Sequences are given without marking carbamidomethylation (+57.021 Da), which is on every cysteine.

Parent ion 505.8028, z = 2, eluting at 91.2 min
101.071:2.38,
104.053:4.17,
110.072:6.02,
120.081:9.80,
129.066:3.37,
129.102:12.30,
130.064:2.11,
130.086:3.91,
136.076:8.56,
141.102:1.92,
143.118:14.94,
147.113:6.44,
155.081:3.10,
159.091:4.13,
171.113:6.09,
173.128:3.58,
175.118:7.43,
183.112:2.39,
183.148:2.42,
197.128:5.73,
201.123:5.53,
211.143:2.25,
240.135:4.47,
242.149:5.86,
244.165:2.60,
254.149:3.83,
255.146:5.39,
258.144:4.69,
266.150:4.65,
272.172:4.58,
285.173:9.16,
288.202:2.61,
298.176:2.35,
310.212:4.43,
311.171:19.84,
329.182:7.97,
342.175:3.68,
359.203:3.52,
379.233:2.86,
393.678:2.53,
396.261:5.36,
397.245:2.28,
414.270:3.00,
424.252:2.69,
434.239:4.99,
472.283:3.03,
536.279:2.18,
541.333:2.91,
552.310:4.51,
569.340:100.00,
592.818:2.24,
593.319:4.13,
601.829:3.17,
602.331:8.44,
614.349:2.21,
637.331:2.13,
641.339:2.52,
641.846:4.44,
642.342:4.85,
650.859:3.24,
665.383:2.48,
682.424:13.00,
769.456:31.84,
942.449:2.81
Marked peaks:
175.118	y1+ +R
272.172	y2+ +P
359.203	y3+ +S
472.283	y4+ +L
569.340	y5+ +P
285.173	y5++
682.424	y6+ +L
769.456	y7+ +S
129.066	b2+ +AG
242.149	b3+ +L
329.182	b4+ +S
255.146	y2-NH3+
342.175	y3-NH3+
552.310	y5-NH3+
311.171	b4-H2O+
424.252	b5-H2O+
101.071	a2+
143.118	int GL-CO
171.113	int GL
173.128	int LS-CO
183.112	int LS-H2O
183.148	int LP-CO
201.123	int LS
211.143	int LP
240.135	int GLS-H2O
258.144	int GLS
298.176	int SLP
Candidate: AGLSLPLSPR, almost certain
Modifications: none | Molecular formula: C45H79N13O13 | Mass error: -1.0 ppm | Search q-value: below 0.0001 | Source protein: Parathyroid hormone/parathyroid hormone-related peptide receptor (Pth1r, P41593) | Location: 512-521 | Neutral mass: 1009.591 Da | Order not fixed by the main ion series: A1-G2

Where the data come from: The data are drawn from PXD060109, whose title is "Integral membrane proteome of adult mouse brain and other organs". The sample originates from Mus musculus. Conditions of this sample: genotype: wild type; material: kidney; extract: integral membrane fraction (carbonate-extracted); time: adult. The enzyme used for digestion was trypsin.